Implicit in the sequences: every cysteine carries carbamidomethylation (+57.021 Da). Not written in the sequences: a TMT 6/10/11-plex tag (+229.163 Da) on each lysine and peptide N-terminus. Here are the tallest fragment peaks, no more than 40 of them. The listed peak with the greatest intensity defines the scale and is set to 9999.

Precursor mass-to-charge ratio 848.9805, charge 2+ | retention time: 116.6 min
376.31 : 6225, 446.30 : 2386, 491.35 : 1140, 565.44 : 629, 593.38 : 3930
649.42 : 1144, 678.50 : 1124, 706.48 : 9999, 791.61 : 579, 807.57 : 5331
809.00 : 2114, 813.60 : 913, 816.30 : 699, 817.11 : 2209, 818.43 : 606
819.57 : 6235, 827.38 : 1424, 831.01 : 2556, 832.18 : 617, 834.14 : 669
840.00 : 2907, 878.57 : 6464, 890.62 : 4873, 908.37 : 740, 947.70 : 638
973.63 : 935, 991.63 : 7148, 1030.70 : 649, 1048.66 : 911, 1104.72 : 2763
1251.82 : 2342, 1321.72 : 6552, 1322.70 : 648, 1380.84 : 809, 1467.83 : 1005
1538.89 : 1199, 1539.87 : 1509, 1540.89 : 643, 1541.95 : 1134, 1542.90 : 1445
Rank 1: SEFILATGSADK
Match confidence: 99%
Molecular formula: C70[13C]8H127N15[15N]2O24
Calculated monoisotopic mass: 1695.9449 Da
Error: +0.9 ppm
Matched intensity: 79%
Peptide ends: one end was not made by the enzyme
Stretches of unproven order: T7-G8, S9-A10
Fragment ions: {"y1 +K": 376.31, "y2 +D": 491.35, "y4 +SA": 649.42, "y6 +TG": 807.57, "y7 +A": 878.57, "y8 +L": 991.63, "y9 +I": 1104.72, "y10 +F": 1251.82, "y11 +E": 1380.84, "b2 +SE": 446.30, "b3 +F": 593.38, "b5 +IL": 819.57, "b6 +A": 890.62, "b8 +TG": 1048.66, "b11 +SAD": 1321.72, "b8-H2O": 1030.70, "a3": 565.44, "a4": 678.50, "a5": 791.61, "y5 or b4": 706.48, "b7-H2O or y8-H2O": 973.63, "precursor-H2O 2+": 840.00, "b11 isotope": 1322.70}

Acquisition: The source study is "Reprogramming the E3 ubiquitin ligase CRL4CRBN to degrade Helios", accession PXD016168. Species: Homo sapiens. Sample details: run type: fraction series; strain: Jurkat; material: cells; health: T-cell acute lymphoblastic leukemia cell line; time: 4 hours; tmt channels: vehicle (DMSO) x3, ALV1 1 µM, ALV2 1 µM; fraction: 13. The protease here was trypsin. Run on Orbitrap Fusion Lumos, fragmented with CID. The fragment scans are low resolution (about ±0.5 m/z).